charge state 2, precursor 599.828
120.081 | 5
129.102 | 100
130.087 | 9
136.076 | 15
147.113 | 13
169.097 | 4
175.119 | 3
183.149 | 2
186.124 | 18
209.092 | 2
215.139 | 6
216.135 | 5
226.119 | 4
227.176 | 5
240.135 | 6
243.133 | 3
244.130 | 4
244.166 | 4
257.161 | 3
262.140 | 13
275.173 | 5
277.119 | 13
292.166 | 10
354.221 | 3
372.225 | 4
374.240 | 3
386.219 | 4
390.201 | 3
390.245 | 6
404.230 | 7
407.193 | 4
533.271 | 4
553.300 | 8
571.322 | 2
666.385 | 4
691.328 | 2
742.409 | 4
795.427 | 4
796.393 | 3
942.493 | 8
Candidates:
1. AGKFEIYKDK [99%]
Mods: none
Intensity explained: 67%
Precursor neutral mass: 1197.641 Da
Order not shown by the fragments: A1-K3, Y7-K8
Fragment assignments:
120.081 | 5 = imm. F
129.102 | 100 = y1-18
130.087 | 9 = y1-17
136.076 | 15 = imm. Y
147.113 | 13 = y1
169.097 | 4 = unassigned
175.119 | 3 = unassigned
183.149 | 2 = unassigned
186.124 | 18 = unassigned
209.092 | 2 = unassigned
215.139 | 6 = unassigned
216.135 | 5 = unassigned
226.119 | 4 = unassigned
227.176 | 5 = unassigned
240.135 | 6 = b3-17
243.133 | 3 = unassigned
244.130 | 4 = y2-18
244.166 | 4 = unassigned
257.161 | 3 = b3
262.140 | 13 = y2
275.173 | 5 = unassigned
277.119 | 13 = unassigned
292.166 | 10 = unassigned
354.221 | 3 = unassigned
372.225 | 4 = y3-18
374.240 | 3 = unassigned
386.219 | 4 = b4-18
390.201 | 3 = FEI internal
390.245 | 6 = unassigned
404.230 | 7 = b4
407.193 | 4 = YKD internal
533.271 | 4 = b5
553.300 | 8 = y4
571.322 | 2 = unassigned
666.385 | 4 = y5
691.328 | 2 = unassigned
742.409 | 4 = unassigned
795.427 | 4 = y6
796.393 | 3 = unassigned
942.493 | 8 = y7

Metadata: Taxon: Treponema denticola ATCC 35405. The sample: strain: ATCC 35405. Proteins were cut into peptides with trypsin. Fragmentation by HCD; spectra measured on Q Exactive.